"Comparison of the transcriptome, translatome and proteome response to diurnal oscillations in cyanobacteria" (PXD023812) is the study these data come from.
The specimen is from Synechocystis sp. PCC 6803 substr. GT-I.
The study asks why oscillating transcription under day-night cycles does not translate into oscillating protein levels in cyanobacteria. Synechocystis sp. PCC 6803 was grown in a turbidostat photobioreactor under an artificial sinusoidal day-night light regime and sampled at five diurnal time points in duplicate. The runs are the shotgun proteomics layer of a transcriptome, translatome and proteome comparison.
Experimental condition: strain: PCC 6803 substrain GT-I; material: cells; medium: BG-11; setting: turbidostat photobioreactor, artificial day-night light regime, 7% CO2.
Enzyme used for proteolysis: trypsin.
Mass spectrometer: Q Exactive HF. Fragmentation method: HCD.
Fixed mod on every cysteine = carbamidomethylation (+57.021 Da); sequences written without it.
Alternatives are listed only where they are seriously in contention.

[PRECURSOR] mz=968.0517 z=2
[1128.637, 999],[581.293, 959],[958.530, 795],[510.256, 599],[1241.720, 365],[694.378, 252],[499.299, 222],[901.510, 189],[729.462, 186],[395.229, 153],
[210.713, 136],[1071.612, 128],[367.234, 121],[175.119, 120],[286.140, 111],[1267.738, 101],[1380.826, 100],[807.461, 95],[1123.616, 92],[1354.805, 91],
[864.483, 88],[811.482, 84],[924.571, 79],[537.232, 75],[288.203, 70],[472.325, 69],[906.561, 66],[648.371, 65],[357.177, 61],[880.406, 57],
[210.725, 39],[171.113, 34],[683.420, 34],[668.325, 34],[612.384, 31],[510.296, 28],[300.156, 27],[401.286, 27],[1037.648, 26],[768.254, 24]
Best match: (pyro)-QLGLDALIGIGGDGSLAILR
P(correct): 99%
Molecular formula: C86H147N23O27 | Bond coverage: 13 of 19 | From protein: ATP-dependent 6-phosphofructokinase 1 (pfkA1, P72830) | Residues: 105-124 | Organism: Synechocystis sp. | Order taken from the database: Q1-L4, G12-D13, G14-L16
Marked peaks: {"y1": 175.119, "y2": 288.203, "y3": 401.286, "y4": 472.325, "y7": 729.462, "y9": 901.510, "y10": 958.530, "y11": 1071.612, "y12": 1128.637, "y13": 1241.720, "y14": 1354.805, "b4": 395.229, "b5": 510.256, "b6": 581.293, "b7": 694.378, "b8": 807.461, "b9": 864.483, "a4": 367.234, "int. LG": 171.113, "int. GLD": 286.140, "int. LDA": 300.156, "int. GLDA": 357.177}